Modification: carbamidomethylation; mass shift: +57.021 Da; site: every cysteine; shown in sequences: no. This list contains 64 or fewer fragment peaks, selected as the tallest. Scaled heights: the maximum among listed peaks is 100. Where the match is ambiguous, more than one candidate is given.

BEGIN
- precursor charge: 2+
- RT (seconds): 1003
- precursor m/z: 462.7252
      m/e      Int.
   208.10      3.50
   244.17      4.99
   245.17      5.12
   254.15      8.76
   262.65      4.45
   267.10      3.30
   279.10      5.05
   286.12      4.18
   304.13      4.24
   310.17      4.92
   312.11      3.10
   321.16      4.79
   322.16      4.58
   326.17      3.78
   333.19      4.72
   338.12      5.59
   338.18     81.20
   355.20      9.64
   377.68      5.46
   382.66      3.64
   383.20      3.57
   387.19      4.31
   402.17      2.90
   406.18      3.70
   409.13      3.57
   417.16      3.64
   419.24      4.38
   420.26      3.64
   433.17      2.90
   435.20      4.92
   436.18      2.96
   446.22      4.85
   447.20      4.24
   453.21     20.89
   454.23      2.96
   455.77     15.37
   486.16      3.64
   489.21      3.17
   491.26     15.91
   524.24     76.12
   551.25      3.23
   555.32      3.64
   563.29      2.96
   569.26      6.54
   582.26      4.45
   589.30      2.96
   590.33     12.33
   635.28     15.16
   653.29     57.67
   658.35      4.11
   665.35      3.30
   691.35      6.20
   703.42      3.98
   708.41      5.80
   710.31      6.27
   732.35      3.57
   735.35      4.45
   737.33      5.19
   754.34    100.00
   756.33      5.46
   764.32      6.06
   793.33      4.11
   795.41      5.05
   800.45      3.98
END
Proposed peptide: GLTEADYR, very strong
Share of listed intensity explained: 63% | Bond coverage: 5 of 7 | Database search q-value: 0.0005 | Protein: Methionine synthase (CCNA_02222, A0A0H3CBH9) | Position in protein: 37-44 | Neutral mass: 923.436 Da
Assigned peaks: 244.17 a3, 254.15 b3-18, 279.10 internal-DY, 321.16 y2-17, 338.18 y2, 377.68 y6^2, 383.20 b4-18, 417.16 internal-TEAD, 435.20 y3-18, 436.18 y3-17, 453.21 y3, 454.23 b5-18, 524.24 y4, 569.26 b6-18, 635.28 y5-18, 653.29 y5, 754.34 y6

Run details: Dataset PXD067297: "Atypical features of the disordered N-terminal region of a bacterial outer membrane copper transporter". The sample analysed here came from Caulobacter vibrioides NA1000. The digestion used trypsin. Spectrometer: timsTOF Pro.